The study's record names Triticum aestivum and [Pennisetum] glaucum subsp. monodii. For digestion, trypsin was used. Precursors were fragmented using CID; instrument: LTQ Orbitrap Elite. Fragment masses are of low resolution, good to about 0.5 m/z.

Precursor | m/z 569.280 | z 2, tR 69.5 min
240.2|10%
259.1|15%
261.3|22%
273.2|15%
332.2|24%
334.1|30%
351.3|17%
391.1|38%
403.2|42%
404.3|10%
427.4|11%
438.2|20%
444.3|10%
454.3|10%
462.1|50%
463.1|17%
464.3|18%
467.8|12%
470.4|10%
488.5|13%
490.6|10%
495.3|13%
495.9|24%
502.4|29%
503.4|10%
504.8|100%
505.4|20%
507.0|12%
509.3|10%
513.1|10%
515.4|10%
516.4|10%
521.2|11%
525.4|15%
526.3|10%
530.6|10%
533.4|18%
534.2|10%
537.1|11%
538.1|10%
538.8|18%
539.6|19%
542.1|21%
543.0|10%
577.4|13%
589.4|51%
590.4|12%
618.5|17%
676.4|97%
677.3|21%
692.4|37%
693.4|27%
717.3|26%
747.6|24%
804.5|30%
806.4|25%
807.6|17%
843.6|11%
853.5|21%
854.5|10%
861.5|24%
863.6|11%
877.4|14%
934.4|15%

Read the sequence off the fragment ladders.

The precursor appears at m/z 569.280 with charge 2+; its neutral mass is 1136.545 Da.

y ladder, starting at 19.018 for water plus a proton, read from the C-terminus:
y? 261.3: +242.3 = perhaps E + L/I, or K/Q + N (order unknown)
y? 332.2: +70.9 = A
y? 403.2: +71.0 = A
y? 502.4: +99.2 = V
y? 589.4: +87.0 = S
y? 676.4: +87.0 = S
y? 747.6: +71.2 = A
y? 804.5: +56.9 = G
y? 861.5: +57.0 = G
From the final y ion to the full peptide (MH+): 276.1 = perhaps E + F, or E + M(+15.99), or L/I + Y (order unknown)

Beginning at a proton (1.007), read the b ions from the N-terminus:
b? 334.1: +333.1 = perhaps F + W, or M(+15.99) + W (order unknown)
b? 391.1: +57.0 = G
b? 462.1: +71.0 = A
b? 806.4: +344.3 = a stretch of undetermined residues
b? 877.4: +71.0 = A
b? 934.4: +57.0 = G
Mass difference, last b ion to MH+ minus H2O: 185.1 = perhaps A + N, or G + K/Q (order unknown)

Partial sequence: <276.1>GGASSVAAG<185.1>.

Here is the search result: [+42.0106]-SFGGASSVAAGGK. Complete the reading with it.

276.1 = [+42.0106]-SF (calculated 276.111)
185.1 = GK (calculated 185.116)
The peptide's calculated mass is 1136.546 Da.

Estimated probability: 0.99
Fragment assignments: 259.1: b2-18; 261.3: y3; 332.2: y4; 334.1: b3; 391.1: b4; 403.2: y5; 404.3: y5 iso1; 444.3: b5-18; 462.1: b5; 463.1: b5 iso1; 502.4: y6; 503.4: y6 iso1; 504.8: y12^2; 589.4: y7; 590.4: y7 iso1; 676.4: y8; 677.3: y8 iso1; 717.3: b8-18; 747.6: y9; 804.5: y10; 806.4: b9; 861.5: y11; 877.4: b10; 934.4: b11